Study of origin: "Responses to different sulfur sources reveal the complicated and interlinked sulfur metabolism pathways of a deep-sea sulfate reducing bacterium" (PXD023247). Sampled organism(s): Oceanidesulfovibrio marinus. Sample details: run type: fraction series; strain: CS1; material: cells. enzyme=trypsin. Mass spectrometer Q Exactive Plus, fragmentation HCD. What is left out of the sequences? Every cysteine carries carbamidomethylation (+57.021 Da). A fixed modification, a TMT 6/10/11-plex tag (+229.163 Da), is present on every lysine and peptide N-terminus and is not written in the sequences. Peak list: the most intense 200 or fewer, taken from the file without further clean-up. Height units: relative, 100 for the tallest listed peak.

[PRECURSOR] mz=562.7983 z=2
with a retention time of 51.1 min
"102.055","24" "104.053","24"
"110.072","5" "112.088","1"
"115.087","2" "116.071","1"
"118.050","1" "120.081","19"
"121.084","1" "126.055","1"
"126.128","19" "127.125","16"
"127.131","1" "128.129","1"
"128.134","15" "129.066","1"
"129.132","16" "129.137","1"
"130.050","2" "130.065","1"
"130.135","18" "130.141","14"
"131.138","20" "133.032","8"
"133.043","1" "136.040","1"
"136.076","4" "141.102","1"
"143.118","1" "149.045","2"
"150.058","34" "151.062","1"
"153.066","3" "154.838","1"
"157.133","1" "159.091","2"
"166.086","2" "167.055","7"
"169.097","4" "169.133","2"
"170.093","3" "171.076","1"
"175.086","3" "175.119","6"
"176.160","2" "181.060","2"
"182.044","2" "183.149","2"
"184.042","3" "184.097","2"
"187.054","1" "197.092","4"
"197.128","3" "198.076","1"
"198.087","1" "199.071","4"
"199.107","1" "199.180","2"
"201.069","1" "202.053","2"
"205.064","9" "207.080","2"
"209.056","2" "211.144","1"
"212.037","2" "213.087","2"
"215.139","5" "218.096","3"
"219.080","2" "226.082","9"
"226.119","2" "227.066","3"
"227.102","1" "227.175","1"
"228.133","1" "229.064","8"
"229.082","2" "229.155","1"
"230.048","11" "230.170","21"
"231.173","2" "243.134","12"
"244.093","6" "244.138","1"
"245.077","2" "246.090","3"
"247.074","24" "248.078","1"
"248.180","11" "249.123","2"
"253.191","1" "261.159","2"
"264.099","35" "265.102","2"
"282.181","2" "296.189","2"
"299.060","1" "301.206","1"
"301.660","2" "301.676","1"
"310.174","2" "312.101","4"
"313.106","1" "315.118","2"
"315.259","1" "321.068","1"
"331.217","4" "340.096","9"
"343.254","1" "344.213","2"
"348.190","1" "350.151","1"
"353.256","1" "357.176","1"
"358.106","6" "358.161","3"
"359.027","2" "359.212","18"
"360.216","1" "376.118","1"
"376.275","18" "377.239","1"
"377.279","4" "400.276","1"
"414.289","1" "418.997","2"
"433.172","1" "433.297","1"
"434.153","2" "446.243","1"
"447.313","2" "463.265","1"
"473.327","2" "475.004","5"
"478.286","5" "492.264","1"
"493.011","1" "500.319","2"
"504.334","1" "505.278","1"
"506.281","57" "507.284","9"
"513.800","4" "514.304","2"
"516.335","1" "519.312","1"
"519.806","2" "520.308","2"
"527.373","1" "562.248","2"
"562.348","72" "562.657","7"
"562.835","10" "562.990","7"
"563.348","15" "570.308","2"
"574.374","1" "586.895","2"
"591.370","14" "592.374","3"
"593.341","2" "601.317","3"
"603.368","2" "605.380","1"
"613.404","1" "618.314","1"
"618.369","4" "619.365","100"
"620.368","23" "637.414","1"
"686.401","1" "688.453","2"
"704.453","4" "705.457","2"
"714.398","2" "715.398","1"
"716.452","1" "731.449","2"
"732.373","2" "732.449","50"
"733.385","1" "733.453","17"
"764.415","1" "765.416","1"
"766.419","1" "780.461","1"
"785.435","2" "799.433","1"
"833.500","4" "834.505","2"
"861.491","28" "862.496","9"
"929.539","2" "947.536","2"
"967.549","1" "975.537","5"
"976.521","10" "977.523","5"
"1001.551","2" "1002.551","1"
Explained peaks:
* 150.06 = y1+
* 264.10 = y2+
* 359.21 = b1+
* 506.28 = b2+
* 619.37 = b3+
* 732.45 = b4+
* 861.49 = b5+
* 975.54 = b6+
* 246.09 = y2-H2O+
* 247.07 = y2-NH3+
* 376.12 = y3-NH3+
* 331.22 = a1+
* 478.29 = a2+
* 591.37 = a3+
* 704.45 = a4+
* 833.50 = a5+
* 947.54 = a6+
* 199.18 = internal IL-CO
* 215.14 = internal LE-CO
* 226.08 = internal EN-H2O
* 227.18 = internal IL
* 243.13 = internal LE
* 244.09 = internal EN
* 261.16 = internal FI
* 357.18 = internal LEN
* 102.06 = imm(E)
* 104.05 = imm(M)
* 120.08 = imm(F)
* 230.17 = tag ion
* 126.13 = reporter ion
* 127.13 = reporter ion
* 127.13 = reporter ion
* 128.13 = reporter ion
* 128.13 = reporter ion
* 129.13 = reporter ion
* 129.14 = reporter ion
* 130.14 = reporter ion
* 130.14 = reporter ion
* 131.14 = reporter ion
* 121.08 = imm(F) isotope
* 151.06 = y1+ isotope
* 231.17 = tag ion isotope
* 244.14 = internal LE isotope
* 248.08 = y2-NH3+ isotope
* 265.10 = y2+ isotope
* 360.22 = b1+ isotope
* 507.28 = b2+ isotope
* 592.37 = a3+ isotope
* 620.37 = b3+ isotope
* 705.46 = a4+ isotope
* 733.45 = b4+ isotope
* 834.51 = a5+ isotope
* 862.50 = b5+ isotope
Candidate: EFILENM
Match probability: 0.98
PTMs: only the fixed ones; Theoretical neutral mass: 1123.5786 Da; Intensity explained: 61%; Backbone bonds with an ion: 6 of 6; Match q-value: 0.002; Species: Oceanidesulfovibrio marinus; Termini: one end was not made by the enzyme